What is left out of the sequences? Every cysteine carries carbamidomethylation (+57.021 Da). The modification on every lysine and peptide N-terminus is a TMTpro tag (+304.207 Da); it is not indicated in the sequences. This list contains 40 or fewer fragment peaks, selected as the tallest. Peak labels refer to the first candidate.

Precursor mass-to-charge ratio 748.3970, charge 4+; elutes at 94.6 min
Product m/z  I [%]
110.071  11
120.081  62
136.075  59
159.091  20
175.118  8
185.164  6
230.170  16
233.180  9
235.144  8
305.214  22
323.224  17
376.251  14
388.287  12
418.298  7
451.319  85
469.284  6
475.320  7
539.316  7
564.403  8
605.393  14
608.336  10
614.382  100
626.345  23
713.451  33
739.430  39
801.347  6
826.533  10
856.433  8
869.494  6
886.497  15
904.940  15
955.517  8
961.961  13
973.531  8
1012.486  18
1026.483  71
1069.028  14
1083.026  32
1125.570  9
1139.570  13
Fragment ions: 451.319 [y1+ +K]; 614.382 [y2+ +Y]; 713.451 [y3+ +V]; 826.533 [y4+ +L]; 376.251 [b1+ +A]; 539.316 [b2+ +Y]; 626.345 [b3+ +S]; 739.430 [b4+ +L]; 886.497 [b5+ +F]; 973.531 [b6+ +S]; 904.940 [b13++]; 961.961 [b14++ +N]; 1026.483 [b15++ +E]; 1083.026 [b16++ +L]; 1139.570 [b17++ +L]; 608.336 [b3-H2O+]; 955.517 [b6-H2O+]; 120.081 [imm F]; 136.075 [imm Y]; 305.214 [intact tag]
Rank 1: AYSLFSYN(+0.98)TQGRDNELLVYK (confidence 60%); alternatively AYSLFSYNTQ(+0.98)GRDNELLVYK (confidence 25%); alternatively AYSLFSYNTQGRDN(+0.98)ELLVYK (confidence 10%)
Too few site-determining ions to place the modification firmly.
Neutral mass: 2989.559 Da

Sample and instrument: Organism of origin: Homo sapiens. Digestion of the proteins employed trypsin. MS2 spectra: HCD, acquired on Orbitrap Exploris 480.